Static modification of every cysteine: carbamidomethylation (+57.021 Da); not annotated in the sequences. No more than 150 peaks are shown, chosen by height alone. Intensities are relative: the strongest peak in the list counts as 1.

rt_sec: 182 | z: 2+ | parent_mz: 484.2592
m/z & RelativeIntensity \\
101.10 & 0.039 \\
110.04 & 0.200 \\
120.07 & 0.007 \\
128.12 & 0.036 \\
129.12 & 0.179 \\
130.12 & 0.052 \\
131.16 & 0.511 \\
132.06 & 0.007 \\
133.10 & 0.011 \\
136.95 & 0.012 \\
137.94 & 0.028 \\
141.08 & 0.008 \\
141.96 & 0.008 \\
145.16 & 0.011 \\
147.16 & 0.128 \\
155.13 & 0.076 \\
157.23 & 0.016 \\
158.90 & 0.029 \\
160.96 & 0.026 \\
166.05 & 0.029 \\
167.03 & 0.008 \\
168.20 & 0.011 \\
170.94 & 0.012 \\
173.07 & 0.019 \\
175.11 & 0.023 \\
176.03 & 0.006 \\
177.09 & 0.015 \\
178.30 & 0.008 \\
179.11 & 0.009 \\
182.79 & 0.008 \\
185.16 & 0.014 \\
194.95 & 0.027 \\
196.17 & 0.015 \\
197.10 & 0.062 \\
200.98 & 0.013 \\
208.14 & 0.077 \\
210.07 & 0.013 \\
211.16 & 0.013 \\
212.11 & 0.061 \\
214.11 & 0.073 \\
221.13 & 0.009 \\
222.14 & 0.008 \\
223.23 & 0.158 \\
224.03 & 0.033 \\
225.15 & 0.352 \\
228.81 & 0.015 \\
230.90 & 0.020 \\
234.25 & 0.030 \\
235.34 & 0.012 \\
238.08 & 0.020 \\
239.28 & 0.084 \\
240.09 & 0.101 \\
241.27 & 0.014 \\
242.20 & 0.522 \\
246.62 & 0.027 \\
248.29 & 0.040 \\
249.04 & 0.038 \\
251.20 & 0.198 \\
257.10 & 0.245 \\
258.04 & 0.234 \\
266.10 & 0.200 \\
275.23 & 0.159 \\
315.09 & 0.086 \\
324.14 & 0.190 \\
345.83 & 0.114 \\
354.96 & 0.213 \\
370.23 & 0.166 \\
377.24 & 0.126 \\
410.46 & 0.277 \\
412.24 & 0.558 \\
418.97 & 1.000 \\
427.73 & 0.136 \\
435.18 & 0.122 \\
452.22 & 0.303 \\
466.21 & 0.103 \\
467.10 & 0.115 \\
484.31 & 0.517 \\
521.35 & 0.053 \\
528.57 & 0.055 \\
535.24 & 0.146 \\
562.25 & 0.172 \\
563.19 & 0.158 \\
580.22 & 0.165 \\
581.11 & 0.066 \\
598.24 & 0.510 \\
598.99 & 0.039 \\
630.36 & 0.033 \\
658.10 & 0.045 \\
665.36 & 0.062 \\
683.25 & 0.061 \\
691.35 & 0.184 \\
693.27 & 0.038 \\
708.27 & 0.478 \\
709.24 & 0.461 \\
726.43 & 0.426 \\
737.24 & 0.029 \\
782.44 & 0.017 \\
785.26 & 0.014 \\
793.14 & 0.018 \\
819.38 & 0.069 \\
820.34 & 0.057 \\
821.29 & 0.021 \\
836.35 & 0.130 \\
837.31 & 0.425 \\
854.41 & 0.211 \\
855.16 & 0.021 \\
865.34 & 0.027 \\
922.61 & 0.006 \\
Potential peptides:
- IQQWHQK (prob. 99%)
PTMs: none; Molecular formula: C44H66N14O11; Calculated mass: 966.5035 Da; Precursor error: +0.3 ppm; Cleavages seen: 6 of 6; Neutral mass: 966.504 Da; Order not fixed by the main ion series: none
What each peak is:
110.04,immonium H
129.12,y1-H2O
147.16,y1
214.11,a2
225.15,b2-NH3
242.20,b2
257.10,y2-H2O
275.23,y2
370.23,b3
412.24,y3
427.73,y6++
598.24,y4
665.36,a5
693.27,b5
726.43,y5
854.41,y6

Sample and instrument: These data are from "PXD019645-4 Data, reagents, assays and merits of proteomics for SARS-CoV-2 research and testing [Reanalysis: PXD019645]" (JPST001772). Proteolysis: trypsin. The mass spectrometer used for acquisition was Orbitrap Fusion Lumos. Fragments were measured at unit resolution, so match them within 0.5 m/z.